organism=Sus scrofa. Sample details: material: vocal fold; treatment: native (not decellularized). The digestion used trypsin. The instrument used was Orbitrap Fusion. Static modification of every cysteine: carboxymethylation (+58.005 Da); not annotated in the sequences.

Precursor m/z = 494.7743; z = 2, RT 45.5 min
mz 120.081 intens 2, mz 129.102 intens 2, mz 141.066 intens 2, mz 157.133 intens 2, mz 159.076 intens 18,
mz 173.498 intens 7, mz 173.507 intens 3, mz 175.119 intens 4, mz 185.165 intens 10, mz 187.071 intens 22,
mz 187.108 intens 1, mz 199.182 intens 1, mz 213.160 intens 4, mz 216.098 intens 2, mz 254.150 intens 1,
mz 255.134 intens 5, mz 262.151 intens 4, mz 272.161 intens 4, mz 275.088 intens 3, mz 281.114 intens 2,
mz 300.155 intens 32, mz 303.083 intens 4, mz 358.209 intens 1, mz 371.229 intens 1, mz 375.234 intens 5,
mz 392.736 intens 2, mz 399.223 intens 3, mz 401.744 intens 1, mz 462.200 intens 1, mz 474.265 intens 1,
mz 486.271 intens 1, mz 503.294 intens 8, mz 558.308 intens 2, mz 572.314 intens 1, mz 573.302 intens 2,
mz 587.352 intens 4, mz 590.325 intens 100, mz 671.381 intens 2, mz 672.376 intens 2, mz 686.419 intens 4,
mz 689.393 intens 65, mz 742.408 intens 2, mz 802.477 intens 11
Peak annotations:
y1 175.119
y2 262.151
y3 375.234
y4 503.294
y5 590.325
y6 689.393
y7 802.477
y7^2 401.744
b2 187.071
b3 300.155
b4 399.223
y3-NH3 358.209
y4-NH3 486.271
y5-H2O 572.314
y5-NH3 573.302
y6-H2O 671.381
y7-H2O^2 392.736
a2 159.076
a3 272.161
a4 371.229
internal LV-CO 185.165
internal VS 187.108
internal LV 213.160
internal SQ 216.098
Candidate: DALVSQLSR
Confidence: near certain, 99%
Other candidates: n/a
Mods: none | Chemical formula: C41H73N13O15 | Calculated mass: 987.5349 Da | Precursor error: -0.9 ppm | Matched intensity: 86% | Backbone bonds with an ion: 7 of 8 | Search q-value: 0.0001 | From protein: Myosin heavy chain 8 (MYH8, A0A8W4FM10) | Location: 1292-1300 | Organism: Sus scrofa | Observed mass: 987.534 Da | Stretches of unproven order: D1-A2